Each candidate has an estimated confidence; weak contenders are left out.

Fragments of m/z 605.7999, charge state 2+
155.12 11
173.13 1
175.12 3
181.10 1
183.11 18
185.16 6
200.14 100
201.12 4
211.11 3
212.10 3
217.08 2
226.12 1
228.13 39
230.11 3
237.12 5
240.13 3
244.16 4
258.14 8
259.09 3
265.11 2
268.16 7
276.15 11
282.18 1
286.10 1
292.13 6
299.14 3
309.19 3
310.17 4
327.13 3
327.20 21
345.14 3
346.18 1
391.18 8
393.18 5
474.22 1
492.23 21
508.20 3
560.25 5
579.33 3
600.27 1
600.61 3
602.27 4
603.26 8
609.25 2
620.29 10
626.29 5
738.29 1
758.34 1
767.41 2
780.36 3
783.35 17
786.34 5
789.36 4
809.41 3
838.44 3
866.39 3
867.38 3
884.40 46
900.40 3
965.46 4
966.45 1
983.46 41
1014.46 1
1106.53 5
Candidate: NLVTYQTDEK (99%)
PTMs: none
Formula: C52H83N13O20
Monoisotopic mass: 1209.5877 Da
Precursor error: -2.1 ppm
Matched intensity: 80%
Backbone bonds with an ion: 7 of 9
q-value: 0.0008
Order not fixed by the main ion series: N1-L2, E9-K10
Identified fragments:
173.13,int(VT-CO)
183.11,int(VT-H2O)
200.14,a2
201.12,int(VT)
211.11,b2-NH3
212.10,int(QT-H2O)
217.08,int(TD)
228.13,b2
230.11,int(QT)
237.12,int(TY-CO)
258.14,y2-H2O
265.11,int(TY)
276.15,y2
292.13,int(YQ)
309.19,b3-H2O
310.17,b3-NH3
327.13,int(QTD-H2O)
327.20,b3
345.14,int(QTD)
391.18,y3
393.18,int(TYQ)
492.23,y4
508.20,int(YQTD)
602.27,y5-H2O
603.26,y5-NH3
620.29,y5
783.35,y6
866.39,y7-H2O
867.38,y7-H2O iso1
884.40,y7
965.46,y8-H2O
983.46,y8

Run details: Protein cleavage by trypsin. Acquired on Q Exactive.